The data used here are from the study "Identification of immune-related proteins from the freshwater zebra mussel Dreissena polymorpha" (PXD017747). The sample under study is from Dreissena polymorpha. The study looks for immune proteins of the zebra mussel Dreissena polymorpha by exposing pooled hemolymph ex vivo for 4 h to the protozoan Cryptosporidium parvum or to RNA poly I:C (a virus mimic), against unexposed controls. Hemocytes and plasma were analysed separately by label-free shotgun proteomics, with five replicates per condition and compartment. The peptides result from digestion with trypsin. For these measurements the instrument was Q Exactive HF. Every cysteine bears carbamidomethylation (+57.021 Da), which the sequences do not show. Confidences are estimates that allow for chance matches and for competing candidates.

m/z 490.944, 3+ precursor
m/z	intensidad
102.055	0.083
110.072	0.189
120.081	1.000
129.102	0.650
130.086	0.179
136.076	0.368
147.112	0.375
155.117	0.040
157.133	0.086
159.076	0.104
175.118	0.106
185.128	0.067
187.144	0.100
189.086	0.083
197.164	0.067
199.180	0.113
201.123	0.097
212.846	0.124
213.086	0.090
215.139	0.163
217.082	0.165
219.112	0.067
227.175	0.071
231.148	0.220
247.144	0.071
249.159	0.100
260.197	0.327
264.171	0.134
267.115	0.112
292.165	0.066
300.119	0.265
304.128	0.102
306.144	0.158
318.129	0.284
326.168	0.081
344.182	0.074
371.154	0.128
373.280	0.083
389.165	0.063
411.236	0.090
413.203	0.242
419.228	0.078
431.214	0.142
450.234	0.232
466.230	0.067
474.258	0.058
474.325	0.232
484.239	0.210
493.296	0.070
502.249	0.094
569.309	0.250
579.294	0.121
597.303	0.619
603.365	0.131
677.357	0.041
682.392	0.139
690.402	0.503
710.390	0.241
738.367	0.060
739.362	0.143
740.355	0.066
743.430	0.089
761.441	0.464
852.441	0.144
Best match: KYSAFLASETLIK [0.99]
Mods: none
Molecular formula: C69H111N15O20
Calculated monoisotopic mass: 1469.8130 Da
Intensity explained: 76%
Bond coverage: 10 of 12
Order not fixed by the main ion series: K1-Y2, S3-A4
Assigned peaks: 120.081 -> Imm-F, 129.102 -> y1-H2O, 597.303 -> b5, 690.402 -> y6, 761.441 -> y7, 147.112 -> y1, 136.076 -> Imm-Y, 260.197 -> y2, 318.129 -> internal-SET, 300.119 -> internal-SET-H2O, 569.309 -> a5, 710.390 -> b6, 474.325 -> y4, 450.234 -> b4, 130.086 -> y1-NH3, 217.082 -> internal-SE, 215.139 -> internal-TL, 306.144 -> internal-SAF, 431.214 -> internal-SETL, 682.392 -> a6, 264.171 -> a2, 603.365 -> y5, 579.294 -> b5-H2O, 199.180 -> internal-LI-CO, 159.076 -> internal-SA, 187.144 -> y3++, 743.430 -> y7-H2O, 157.133 -> internal-LA-CO, 189.086 -> internal-SE-CO, 102.055 -> Imm-E, 373.280 -> y3, 326.168 -> internal-ETL-H2O, 419.228 -> internal-SAFL, 344.182 -> internal-ETL, 227.175 -> internal-LI, 219.112 -> internal-AF, 185.128 -> internal-LA, 292.165 -> b2, 389.165 -> internal-ASET